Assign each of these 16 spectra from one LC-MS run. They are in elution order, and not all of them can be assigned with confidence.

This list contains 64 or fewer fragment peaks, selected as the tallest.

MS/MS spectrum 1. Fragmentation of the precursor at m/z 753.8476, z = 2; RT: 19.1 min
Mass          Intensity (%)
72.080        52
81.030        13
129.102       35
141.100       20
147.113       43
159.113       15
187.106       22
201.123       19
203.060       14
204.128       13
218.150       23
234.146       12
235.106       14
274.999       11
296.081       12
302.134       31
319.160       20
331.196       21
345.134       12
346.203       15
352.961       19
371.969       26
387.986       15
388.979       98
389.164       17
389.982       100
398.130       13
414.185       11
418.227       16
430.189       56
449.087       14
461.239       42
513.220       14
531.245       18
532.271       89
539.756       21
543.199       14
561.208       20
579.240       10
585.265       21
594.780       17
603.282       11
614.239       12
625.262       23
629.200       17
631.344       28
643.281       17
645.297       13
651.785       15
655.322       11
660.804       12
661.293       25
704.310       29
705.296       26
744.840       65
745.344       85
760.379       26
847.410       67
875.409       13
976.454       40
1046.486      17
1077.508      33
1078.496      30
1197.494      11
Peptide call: VSDQTESEVADQAK (99%)
Modified residues: none
Calculated mass: 1505.6845 Da
Precursor error: -2.6 ppm
Cleavages seen: 13 of 13
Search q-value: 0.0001
Source protein: Mitochondrial pyruvate carrier (L484_012453, W9R8X9)
Precursor neutral mass: 1505.681 Da
Peak annotations:
m/z 72.080: imm V
m/z 129.102: y1-18
m/z 147.113: y1
m/z 159.113: a2
m/z 187.106: b2
m/z 201.123: y2-17
m/z 218.150: y2
m/z 302.134: b3
m/z 346.203: y3
m/z 430.189: b4
m/z 461.239: y4
m/z 531.245: b5
m/z 532.271: y5
m/z 594.780: y11-17(2+)
m/z 603.282: y11(2+)
m/z 631.344: y6
m/z 651.785: y12-18(2+)
m/z 660.804: y12(2+)
m/z 704.310: y13(2+)
m/z 744.840: prec-18(2+)
m/z 745.344: prec-17(2+)
m/z 760.379: y7
m/z 847.410: y8
m/z 976.454: y9
m/z 1077.508: y10

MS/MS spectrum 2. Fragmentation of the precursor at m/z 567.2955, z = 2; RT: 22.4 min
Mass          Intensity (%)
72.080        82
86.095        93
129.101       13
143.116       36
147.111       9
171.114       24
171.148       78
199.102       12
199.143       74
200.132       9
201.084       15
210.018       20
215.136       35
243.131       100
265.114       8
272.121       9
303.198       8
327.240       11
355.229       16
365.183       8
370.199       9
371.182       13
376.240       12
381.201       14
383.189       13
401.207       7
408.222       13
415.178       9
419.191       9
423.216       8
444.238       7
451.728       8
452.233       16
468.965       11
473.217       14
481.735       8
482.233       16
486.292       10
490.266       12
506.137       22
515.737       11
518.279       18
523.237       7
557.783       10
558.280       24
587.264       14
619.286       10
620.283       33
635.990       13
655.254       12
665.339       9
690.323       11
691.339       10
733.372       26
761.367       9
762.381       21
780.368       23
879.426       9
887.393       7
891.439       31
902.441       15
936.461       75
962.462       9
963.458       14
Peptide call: IESAIDAESAK (90%)
Modified residues: none
Calculated mass: 1132.5612 Da
Precursor error: +13.5 ppm
Cleavages seen: 4 of 10
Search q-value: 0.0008
Source protein: CobW C-terminal domain-containing protein (L484_025717, W9R3X1)
Precursor neutral mass: 1132.576 Da
Peak annotations:
m/z 86.095: imm L/I
m/z 129.101: y1-18
m/z 147.111: y1
m/z 215.136: a2
m/z 243.131: b2
m/z 383.189: b4-18
m/z 401.207: b4
m/z 558.280: prec-18(2+)
m/z 620.283: y6
m/z 733.372: y7
m/z 891.439: y9

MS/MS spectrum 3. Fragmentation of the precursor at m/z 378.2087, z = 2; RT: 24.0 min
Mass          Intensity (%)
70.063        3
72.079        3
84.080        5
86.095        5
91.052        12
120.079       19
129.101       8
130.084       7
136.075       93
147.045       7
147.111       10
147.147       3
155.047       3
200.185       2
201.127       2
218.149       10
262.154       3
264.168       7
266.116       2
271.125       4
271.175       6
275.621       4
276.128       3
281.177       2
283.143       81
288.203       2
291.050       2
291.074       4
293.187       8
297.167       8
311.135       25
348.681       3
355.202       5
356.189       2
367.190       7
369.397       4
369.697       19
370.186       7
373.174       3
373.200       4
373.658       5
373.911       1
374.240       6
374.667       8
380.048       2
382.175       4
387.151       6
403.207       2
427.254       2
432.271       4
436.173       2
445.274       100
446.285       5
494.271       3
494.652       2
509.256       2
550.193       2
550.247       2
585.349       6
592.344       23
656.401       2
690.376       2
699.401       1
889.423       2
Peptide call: YFAGVAK (98%)
Modified residues: none
Calculated mass: 754.4014 Da
Precursor error: +1.9 ppm
Cleavages seen: 5 of 6
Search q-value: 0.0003
Source protein: NAD(P)H dehydrogenase (quinone) (L484_004996, W9S6S3)
Precursor neutral mass: 754.403 Da
Peak annotations:
m/z 72.079: imm V
m/z 84.080: imm K-17
m/z 120.079: imm F
m/z 129.101: y1-18
m/z 130.084: y1-17
m/z 136.075: imm Y
m/z 147.111: y1
m/z 201.127: y2-17
m/z 218.149: y2
m/z 283.143: a2
m/z 311.135: b2
m/z 369.697: prec-17(2+)
m/z 374.240: y4
m/z 382.175: b3
m/z 445.274: y5
m/z 592.344: y6

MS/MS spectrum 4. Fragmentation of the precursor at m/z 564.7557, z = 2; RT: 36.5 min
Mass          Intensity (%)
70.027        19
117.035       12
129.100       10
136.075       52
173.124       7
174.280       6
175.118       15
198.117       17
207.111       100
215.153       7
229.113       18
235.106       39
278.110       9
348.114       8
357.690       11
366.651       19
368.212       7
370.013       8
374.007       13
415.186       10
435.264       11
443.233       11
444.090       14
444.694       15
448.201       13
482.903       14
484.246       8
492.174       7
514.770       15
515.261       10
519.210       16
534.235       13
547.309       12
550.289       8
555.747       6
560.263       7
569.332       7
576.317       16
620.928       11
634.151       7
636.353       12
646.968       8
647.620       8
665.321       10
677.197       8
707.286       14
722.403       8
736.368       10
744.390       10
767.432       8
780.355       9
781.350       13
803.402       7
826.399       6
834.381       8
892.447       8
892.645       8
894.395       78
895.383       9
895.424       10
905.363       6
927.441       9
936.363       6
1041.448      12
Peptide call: AYNDDDFIR (90%)
Modified residues: none
Calculated mass: 1127.4884 Da
Precursor error: +7.5 ppm
Cleavages seen: 6 of 8
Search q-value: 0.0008
Source protein: Annexin (L484_022108, W9QYY2)
Precursor neutral mass: 1127.497 Da
Peak annotations:
m/z 136.075: imm Y
m/z 175.118: y1
m/z 207.111: a2
m/z 235.106: b2
m/z 435.264: y3
m/z 550.289: y4
m/z 555.747: prec-18(2+)
m/z 665.321: y5
m/z 677.197: b6-17
m/z 780.355: y6
m/z 894.395: y7
m/z 936.363: b8-18

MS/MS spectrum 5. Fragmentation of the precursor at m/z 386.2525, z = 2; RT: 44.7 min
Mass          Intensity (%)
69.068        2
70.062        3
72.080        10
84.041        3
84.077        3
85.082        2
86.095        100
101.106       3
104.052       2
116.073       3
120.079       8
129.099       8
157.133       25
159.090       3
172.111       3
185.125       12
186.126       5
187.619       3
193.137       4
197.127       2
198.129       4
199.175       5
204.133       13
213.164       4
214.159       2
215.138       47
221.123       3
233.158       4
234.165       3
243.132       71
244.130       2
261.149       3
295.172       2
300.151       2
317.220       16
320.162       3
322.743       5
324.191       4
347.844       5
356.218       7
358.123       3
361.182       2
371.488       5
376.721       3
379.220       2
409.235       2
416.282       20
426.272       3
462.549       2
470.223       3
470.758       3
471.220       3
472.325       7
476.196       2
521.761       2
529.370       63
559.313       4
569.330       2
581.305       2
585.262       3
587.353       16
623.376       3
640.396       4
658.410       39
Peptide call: IEIVLGK (98%)
Modified residues: none
Calculated mass: 770.4902 Da
Precursor error: +0.3 ppm
Cleavages seen: 5 of 6
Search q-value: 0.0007
Precursor neutral mass: 770.490 Da
Peak annotations:
m/z 72.080: imm V
m/z 86.095: imm L/I
m/z 101.106: imm K
m/z 204.133: y2
m/z 215.138: a2
m/z 243.132: b2
m/z 317.220: y3
m/z 356.218: b3
m/z 416.282: y4
m/z 529.370: y5
m/z 640.396: y6-18
m/z 658.410: y6

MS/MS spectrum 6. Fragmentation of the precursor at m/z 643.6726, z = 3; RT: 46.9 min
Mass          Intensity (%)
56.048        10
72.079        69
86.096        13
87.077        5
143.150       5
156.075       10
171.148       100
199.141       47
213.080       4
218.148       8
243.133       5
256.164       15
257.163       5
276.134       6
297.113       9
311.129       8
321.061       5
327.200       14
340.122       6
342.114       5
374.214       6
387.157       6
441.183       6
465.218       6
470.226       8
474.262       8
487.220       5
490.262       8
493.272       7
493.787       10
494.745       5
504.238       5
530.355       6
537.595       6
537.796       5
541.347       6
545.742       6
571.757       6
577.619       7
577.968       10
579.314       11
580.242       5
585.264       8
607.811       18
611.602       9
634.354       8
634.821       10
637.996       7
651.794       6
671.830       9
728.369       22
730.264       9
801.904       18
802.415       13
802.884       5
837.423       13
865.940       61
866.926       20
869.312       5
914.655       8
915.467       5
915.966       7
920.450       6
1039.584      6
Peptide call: VVGAFLEGGNPDENKAIAK (90%)
Modified residues: none
Calculated mass: 1928.0003 Da
Precursor error: -2.3 ppm
Cleavages seen: 7 of 18
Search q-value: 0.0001
Source protein: monodehydroascorbate reductase (NADH) (L484_013778, W9QI51)
Precursor neutral mass: 1927.996 Da
Peak annotations:
m/z 72.079: imm V
m/z 86.096: imm L/I
m/z 171.148: a2
m/z 199.141: b2
m/z 218.148: y2
m/z 243.133: internal LE
m/z 256.164: b3
m/z 276.134: internal GAF
m/z 327.200: b4
m/z 637.996: prec-17(3+)
m/z 671.830: y13(2+)
m/z 728.369: y14(2+)
m/z 801.904: y15(2+)
m/z 837.423: y16(2+)
m/z 865.940: y17(2+)
m/z 915.467: y18(2+)
m/z 915.966: y18(2+) isotope

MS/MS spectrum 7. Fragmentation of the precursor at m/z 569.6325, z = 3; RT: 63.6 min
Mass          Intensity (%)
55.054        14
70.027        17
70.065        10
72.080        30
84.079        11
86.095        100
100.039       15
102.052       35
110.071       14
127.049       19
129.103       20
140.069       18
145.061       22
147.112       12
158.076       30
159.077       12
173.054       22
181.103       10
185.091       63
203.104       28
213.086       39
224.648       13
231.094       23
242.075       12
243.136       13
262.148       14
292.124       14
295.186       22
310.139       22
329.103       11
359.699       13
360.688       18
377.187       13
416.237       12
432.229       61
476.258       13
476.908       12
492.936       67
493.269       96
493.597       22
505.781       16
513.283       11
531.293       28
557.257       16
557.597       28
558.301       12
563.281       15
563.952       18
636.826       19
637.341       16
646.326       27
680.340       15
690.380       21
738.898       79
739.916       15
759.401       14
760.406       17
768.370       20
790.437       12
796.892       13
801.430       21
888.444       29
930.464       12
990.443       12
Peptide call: ETPAAHVIELDVPGMK (99%)
Modified residues: none
Calculated mass: 1705.8709 Da
Precursor error: +2.8 ppm
Cleavages seen: 8 of 15
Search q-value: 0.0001
Source protein: SHSP domain-containing protein (L484_016474, W9QR81)
Precursor neutral mass: 1705.876 Da
Peak annotations:
m/z 70.065: imm P
m/z 72.080: imm V
m/z 84.079: imm K-17
m/z 86.095: imm L/I
m/z 110.071: imm H
m/z 129.103: y1-18
m/z 147.112: y1
m/z 203.104: a2
m/z 213.086: b2-18
m/z 231.094: b2
m/z 310.139: b3-18
m/z 432.229: y4
m/z 476.258: internal PAAHV
m/z 492.936: y14(3+)
m/z 493.269: y14(3+) isotope
m/z 531.293: y5
m/z 563.952: prec-17(3+)
m/z 646.326: y6
m/z 690.380: y13(2+)
m/z 738.898: y14(2+)
m/z 759.401: y7
m/z 801.430: b8-18
m/z 888.444: y8
m/z 930.464: b9-18

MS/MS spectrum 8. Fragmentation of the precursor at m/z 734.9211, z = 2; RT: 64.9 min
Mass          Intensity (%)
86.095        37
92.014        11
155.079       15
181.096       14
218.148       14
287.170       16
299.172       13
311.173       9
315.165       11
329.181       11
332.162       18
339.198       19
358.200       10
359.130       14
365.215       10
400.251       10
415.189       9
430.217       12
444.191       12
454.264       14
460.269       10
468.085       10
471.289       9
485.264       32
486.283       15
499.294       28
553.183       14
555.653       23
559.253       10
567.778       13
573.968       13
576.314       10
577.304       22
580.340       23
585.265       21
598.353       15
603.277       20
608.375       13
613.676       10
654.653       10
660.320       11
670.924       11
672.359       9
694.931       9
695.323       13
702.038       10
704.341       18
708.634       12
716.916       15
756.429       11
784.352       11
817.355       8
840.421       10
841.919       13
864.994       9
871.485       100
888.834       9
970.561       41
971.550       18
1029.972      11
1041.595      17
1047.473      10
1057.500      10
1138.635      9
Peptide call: LGGSLAVPSVQELAK (90%)
Modified residues: none
Calculated mass: 1467.8297 Da
Precursor error: -1.4 ppm
Cleavages seen: 6 of 14
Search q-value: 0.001
Source protein: Protein SRG1 (L484_015629, W9QY27)
Precursor neutral mass: 1467.828 Da
Peak annotations:
m/z 86.095: imm L/I
m/z 218.148: y2
m/z 287.170: a4
m/z 315.165: b4
m/z 329.181: internal GSLA
m/z 460.269: y4
m/z 471.289: a6
m/z 499.294: b6
m/z 580.340: b7-18
m/z 598.353: b7
m/z 756.429: y7-18
m/z 871.485: y8
m/z 970.561: y9
m/z 1041.595: y10

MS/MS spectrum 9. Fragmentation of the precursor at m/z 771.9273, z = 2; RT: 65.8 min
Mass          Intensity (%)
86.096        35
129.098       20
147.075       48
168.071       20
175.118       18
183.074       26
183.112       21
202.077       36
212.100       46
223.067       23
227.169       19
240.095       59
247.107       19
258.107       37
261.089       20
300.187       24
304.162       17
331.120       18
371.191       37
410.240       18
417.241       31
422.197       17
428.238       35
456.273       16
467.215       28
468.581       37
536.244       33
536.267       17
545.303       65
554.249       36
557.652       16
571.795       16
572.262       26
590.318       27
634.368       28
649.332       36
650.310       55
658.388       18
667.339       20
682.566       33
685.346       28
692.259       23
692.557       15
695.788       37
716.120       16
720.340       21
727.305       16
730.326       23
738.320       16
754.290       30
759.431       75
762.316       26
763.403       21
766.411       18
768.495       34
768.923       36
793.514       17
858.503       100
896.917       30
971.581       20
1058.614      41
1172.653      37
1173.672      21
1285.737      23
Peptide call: EQINSIVTLQLER (99%)
Modified residues: none
Calculated mass: 1541.8413 Da
Precursor error: -0.8 ppm
Cleavages seen: 11 of 12
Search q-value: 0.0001
Source protein: Chaperone protein (L484_020994, W9R4N2)
Precursor neutral mass: 1541.840 Da
Peak annotations:
m/z 86.096: imm L/I
m/z 175.118: y1
m/z 240.095: b2-18
m/z 258.107: b2
m/z 300.187: internal SIV
m/z 304.162: y2
m/z 371.191: b3
m/z 417.241: y3
m/z 467.215: b4-18
m/z 545.303: y4
m/z 554.249: b5-18
m/z 572.262: b5
m/z 634.368: y11-18(2+)
m/z 658.388: y5
m/z 667.339: b6-18
m/z 685.346: b6
m/z 759.431: y6
m/z 763.403: prec-17(2+)
m/z 766.411: b7-18
m/z 858.503: y7
m/z 971.581: y8
m/z 1058.614: y9
m/z 1172.653: y10
m/z 1285.737: y11

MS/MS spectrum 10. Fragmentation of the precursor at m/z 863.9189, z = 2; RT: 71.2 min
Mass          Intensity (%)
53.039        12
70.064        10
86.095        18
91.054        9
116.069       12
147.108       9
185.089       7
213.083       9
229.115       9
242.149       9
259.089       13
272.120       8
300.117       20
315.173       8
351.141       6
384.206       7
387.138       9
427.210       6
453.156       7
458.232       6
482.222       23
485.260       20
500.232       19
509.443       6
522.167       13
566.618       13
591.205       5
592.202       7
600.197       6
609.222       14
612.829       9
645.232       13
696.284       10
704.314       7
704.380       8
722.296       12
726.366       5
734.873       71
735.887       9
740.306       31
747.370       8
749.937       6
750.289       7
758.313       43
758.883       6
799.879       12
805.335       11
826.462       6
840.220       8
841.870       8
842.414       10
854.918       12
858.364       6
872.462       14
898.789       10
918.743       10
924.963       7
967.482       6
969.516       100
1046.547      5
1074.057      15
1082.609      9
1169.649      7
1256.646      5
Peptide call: EEPDSSLPPAMDGLLR (90%)
Modified residues: none
Calculated mass: 1725.8244 Da
Precursor error: -0.6 ppm
Cleavages seen: 7 of 15
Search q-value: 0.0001
Source protein: Poly(RC)-binding protein 1 (L484_024555, W9RHP7)
Precursor neutral mass: 1725.823 Da
Peak annotations:
m/z 70.064: imm P
m/z 86.095: imm L/I
m/z 259.089: b2
m/z 300.117: internal PDS
m/z 453.156: b4-18
m/z 485.260: y9(2+)
m/z 500.232: internal PDSSL
m/z 645.232: b6
m/z 704.380: y6
m/z 726.366: y14-17(2+)
m/z 734.873: y14(2+)
m/z 740.306: b7-18
m/z 758.313: b7
m/z 854.918: prec-18(2+)
m/z 872.462: y8
m/z 969.516: y9
m/z 1082.609: y10
m/z 1169.649: y11
m/z 1256.646: y12

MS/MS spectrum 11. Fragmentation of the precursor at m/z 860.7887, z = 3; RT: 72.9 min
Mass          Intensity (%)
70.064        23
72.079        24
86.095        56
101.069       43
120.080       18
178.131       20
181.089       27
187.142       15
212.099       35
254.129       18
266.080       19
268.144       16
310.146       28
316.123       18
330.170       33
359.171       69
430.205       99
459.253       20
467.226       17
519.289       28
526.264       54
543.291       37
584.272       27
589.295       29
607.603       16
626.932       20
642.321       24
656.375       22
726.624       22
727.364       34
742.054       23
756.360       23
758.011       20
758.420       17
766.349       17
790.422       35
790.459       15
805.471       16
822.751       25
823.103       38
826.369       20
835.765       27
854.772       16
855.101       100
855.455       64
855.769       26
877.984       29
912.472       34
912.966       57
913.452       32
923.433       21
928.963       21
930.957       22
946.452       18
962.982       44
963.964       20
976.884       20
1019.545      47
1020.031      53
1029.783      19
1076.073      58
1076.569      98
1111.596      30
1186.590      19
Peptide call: NPFAIITPLHASHIQAALYC[Carbamidomethyl]SQK (90%)
Modified residues: carbamidomethylation on C20
Calculated mass: 2579.3319 Da
Precursor error: +4.8 ppm
Cleavages seen: 6 of 22
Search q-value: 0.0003
Source protein: DA protein (A0A6C0TJ96)
Precursor neutral mass: 2579.344 Da
Peak annotations:
m/z 70.064: imm P
m/z 86.095: imm L/I
m/z 101.069: imm Q
m/z 120.080: imm F
m/z 212.099: b2
m/z 359.171: b3
m/z 430.205: b4
m/z 526.264: b5-17
m/z 543.291: b5
m/z 656.375: b6
m/z 790.422: y21(3+)
m/z 854.772: prec-18(3+)
m/z 855.101: prec-17(3+)
m/z 912.472: y16(2+)
m/z 912.966: y16(2+) isotope
m/z 923.433: y8-17
m/z 962.982: y17(2+)
m/z 1019.545: y18(2+)
m/z 1076.073: y19(2+)
m/z 1076.569: y19(2+) isotope
m/z 1111.596: y20(2+)

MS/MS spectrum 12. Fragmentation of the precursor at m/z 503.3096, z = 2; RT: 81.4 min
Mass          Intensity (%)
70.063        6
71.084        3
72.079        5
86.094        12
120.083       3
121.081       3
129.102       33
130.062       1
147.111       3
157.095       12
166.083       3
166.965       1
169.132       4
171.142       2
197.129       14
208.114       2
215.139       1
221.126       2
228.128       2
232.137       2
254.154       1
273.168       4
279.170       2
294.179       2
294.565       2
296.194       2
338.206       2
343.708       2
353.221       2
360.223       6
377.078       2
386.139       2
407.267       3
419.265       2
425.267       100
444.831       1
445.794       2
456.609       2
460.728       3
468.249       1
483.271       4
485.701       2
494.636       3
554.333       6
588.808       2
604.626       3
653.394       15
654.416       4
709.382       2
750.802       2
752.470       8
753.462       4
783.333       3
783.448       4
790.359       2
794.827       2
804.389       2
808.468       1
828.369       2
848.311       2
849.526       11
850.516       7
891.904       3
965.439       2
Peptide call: GVPVVFLFK (99%)
Modified residues: none
Calculated mass: 1004.6059 Da
Precursor error: -1.2 ppm
Cleavages seen: 7 of 8
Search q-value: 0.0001
Source protein: Thioredoxin M3 (L484_027517, W9RYA9)
Precursor neutral mass: 1004.605 Da
Peak annotations:
m/z 70.063: imm P
m/z 72.079: imm V
m/z 86.094: imm L/I
m/z 120.083: imm F
m/z 129.102: a2
m/z 147.111: y1
m/z 157.095: b2
m/z 169.132: internal VP-28
m/z 197.129: internal VP
m/z 254.154: b3
m/z 294.179: y2
m/z 296.194: internal VPV
m/z 353.221: b4
m/z 407.267: y3
m/z 425.267: y7(2+)
m/z 554.333: y4
m/z 653.394: y5
m/z 752.470: y6
m/z 849.526: y7

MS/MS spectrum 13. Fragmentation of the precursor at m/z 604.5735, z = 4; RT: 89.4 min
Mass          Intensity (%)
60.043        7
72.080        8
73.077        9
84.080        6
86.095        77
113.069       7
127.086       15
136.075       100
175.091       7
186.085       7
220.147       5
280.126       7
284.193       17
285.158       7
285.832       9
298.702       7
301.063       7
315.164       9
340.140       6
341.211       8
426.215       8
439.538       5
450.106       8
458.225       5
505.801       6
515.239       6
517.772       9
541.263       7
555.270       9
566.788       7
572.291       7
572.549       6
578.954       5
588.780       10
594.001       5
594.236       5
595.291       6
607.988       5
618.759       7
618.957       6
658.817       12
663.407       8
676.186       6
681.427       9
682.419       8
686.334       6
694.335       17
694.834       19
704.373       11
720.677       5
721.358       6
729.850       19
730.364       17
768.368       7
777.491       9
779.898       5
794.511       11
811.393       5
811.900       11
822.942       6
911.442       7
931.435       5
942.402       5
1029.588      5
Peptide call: IGIIGGIGLYAAANSLYNVEGGHR (90%)
Modified residues: none
Calculated mass: 2414.2706 Da
Precursor error: -2.4 ppm
Cleavages seen: 10 of 23
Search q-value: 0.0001
Source protein: Prohibitin (L484_010535, W9R5K3)
Precursor neutral mass: 2414.265 Da
Peak annotations:
m/z 72.080: imm V
m/z 86.095: imm L/I
m/z 136.075: imm Y
m/z 186.085: internal AN
m/z 284.193: b3
m/z 315.164: internal NSL
m/z 426.215: y4
m/z 541.263: y15(3+)
m/z 555.270: y5
m/z 578.954: y16(3+)
m/z 658.817: y12(2+)
m/z 663.407: b8-18
m/z 681.427: b8
m/z 694.335: y13(2+)
m/z 694.834: y13(2+) isotope
m/z 721.358: y14-17(2+)
m/z 729.850: y14(2+)
m/z 768.368: y7
m/z 794.511: b9
m/z 811.393: y15(2+)
m/z 931.435: y8

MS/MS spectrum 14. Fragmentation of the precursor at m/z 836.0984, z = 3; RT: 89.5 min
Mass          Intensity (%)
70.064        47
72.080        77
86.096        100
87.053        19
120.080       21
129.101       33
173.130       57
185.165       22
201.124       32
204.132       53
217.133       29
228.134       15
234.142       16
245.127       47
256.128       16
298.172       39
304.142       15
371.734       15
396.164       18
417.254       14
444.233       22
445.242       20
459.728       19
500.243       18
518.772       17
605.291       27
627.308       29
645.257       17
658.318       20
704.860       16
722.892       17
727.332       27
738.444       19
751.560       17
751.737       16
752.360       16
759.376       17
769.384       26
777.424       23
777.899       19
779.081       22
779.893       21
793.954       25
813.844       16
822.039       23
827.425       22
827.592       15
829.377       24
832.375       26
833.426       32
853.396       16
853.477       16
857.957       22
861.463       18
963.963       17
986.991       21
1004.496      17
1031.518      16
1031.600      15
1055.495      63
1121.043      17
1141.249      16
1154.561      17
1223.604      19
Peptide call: SLPFPDGILINGQVTTTFTGDQGK (90%)
Modified residues: none
Calculated mass: 2505.2751 Da
Precursor error: -0.7 ppm
Cleavages seen: 11 of 23
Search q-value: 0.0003
Source protein: L-ascorbate oxidase-like protein (L484_013221, W9SSL4)
Precursor neutral mass: 2505.273 Da
Peak annotations:
m/z 70.064: imm P
m/z 72.080: imm V
m/z 86.096: imm L/I
m/z 120.080: imm F
m/z 129.101: y1-18
m/z 173.130: a2
m/z 201.124: b2
m/z 204.132: y2
m/z 298.172: b3
m/z 445.242: b4
m/z 605.291: y6
m/z 627.308: internal PFPDGI
m/z 727.332: y14(2+)
m/z 752.360: y7
m/z 769.384: y22(3+)
m/z 827.425: b8
m/z 853.396: y8
m/z 1031.518: y20(2+)
m/z 1055.495: y10
m/z 1154.561: y11

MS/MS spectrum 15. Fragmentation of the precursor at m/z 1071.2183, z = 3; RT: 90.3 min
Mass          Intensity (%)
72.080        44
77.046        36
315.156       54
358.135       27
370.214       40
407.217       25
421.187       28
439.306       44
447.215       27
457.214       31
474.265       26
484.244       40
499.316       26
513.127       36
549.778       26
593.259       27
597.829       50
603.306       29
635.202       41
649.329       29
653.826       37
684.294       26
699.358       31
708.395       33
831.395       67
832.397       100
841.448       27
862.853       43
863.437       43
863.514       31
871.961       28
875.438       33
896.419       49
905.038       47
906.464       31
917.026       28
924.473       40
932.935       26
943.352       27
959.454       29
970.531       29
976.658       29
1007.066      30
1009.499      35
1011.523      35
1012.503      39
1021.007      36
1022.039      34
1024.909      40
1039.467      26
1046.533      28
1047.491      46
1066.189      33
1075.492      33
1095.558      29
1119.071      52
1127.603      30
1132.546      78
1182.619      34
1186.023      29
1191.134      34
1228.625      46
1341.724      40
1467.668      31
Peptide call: SSIRPDTGLVSVMAVNNEIGVIQPMEEIGR (60%); alternatively another sequence or form (40%)
Precursor neutral mass: 3210.633 Da
Peak annotations:
m/z 72.080: imm V
m/z 358.135: internal NNE
m/z 474.265: y4
m/z 597.829: b12-18(2+)
m/z 603.306: y5
m/z 699.358: b14-17(2+)
m/z 831.395: y7
m/z 959.454: y8
m/z 1012.503: b20-17(2+)
m/z 1021.007: b20(2+)
m/z 1095.558: b11-18
m/z 1182.619: b23-17(2+)
m/z 1191.134: b23(2+)
m/z 1228.625: y11
m/z 1341.724: y12

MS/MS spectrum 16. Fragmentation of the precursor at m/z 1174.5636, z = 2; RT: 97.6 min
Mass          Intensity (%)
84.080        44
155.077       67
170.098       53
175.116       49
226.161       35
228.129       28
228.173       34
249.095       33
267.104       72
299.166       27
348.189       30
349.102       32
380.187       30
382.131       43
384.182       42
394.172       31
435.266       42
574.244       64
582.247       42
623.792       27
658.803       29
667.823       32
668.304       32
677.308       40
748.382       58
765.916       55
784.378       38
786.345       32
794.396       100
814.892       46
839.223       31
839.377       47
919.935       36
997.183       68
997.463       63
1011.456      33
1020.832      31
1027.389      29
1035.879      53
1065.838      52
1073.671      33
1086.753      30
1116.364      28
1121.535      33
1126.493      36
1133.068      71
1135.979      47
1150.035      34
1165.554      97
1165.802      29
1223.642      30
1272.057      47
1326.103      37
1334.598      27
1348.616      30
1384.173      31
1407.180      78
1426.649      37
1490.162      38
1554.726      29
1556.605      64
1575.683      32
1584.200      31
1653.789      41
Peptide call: EHDLSLVESVLESAAEEYAEK (90%)
Modified residues: none
Calculated mass: 2347.1067 Da
Precursor error: +2.5 ppm
Cleavages seen: 9 of 20
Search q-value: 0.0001
Source protein: V-type proton ATPase subunit E (L484_012086, W9RQ18)
Precursor neutral mass: 2347.113 Da
Peak annotations:
m/z 84.080: imm K-17
m/z 249.095: b2-18
m/z 267.104: b2
m/z 382.131: b3
m/z 582.247: b5
m/z 794.396: b7
m/z 839.377: y7
m/z 919.935: b17(2+)
m/z 997.463: y9
m/z 1126.493: y10
m/z 1165.554: prec-18(2+)
m/z 1554.726: y14
m/z 1653.789: y15

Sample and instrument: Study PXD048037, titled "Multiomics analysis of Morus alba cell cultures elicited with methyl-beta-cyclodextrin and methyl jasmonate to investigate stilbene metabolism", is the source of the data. Species of origin: Morus alba. The sample: material: suspension culture cells; extract: total protein, phenol extraction, tryptic digest. Digestion: trypsin. Instrument: 6550 iFunnel Q-TOF LC/MS; fragmentation: CID.